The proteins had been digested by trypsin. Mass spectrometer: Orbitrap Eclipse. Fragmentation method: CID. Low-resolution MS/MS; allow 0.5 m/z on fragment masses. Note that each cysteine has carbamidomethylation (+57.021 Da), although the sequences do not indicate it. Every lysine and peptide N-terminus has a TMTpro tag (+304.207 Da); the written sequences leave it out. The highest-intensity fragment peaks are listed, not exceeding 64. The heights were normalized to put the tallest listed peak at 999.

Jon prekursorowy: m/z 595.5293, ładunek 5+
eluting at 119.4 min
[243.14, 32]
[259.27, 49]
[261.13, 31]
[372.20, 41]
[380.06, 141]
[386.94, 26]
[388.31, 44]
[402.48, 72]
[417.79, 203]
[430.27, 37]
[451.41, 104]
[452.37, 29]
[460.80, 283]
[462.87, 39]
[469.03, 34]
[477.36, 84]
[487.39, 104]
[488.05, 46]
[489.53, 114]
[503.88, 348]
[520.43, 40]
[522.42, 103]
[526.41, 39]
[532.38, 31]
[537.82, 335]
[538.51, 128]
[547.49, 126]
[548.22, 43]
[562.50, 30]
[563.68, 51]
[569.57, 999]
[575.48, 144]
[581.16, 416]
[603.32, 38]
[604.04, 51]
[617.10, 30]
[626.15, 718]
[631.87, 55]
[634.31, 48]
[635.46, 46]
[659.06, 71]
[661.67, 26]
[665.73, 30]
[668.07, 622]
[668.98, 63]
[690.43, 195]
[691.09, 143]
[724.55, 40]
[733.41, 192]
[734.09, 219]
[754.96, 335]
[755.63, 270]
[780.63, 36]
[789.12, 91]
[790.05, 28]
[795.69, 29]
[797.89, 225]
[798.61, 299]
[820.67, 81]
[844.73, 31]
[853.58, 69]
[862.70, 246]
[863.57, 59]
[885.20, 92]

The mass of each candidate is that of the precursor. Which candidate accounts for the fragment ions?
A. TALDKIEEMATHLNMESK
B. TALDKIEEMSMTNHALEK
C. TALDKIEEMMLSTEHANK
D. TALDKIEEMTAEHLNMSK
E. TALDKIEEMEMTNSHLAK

Chosen: E (TALDKIEEMEMTNSHLAK). Looking at matched b and y ions, we get 19 for A, 17 for B, 16 for C, 19 for D and 25 for E.

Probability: 99%
Annotated peaks:
451.41  y1
452.37  y1 isotope
477.36  b2
487.39  y6++
489.53  y10+++
522.42  y2
537.82  y7++
569.57  b5++
575.48  y12+++
626.15  b6++
668.07  y9++
690.43  b7++
733.41  y10++
754.96  b8++
789.12  y11-H2O++
797.89  y11++
820.67  b9++
862.70  y12++
885.20  b10++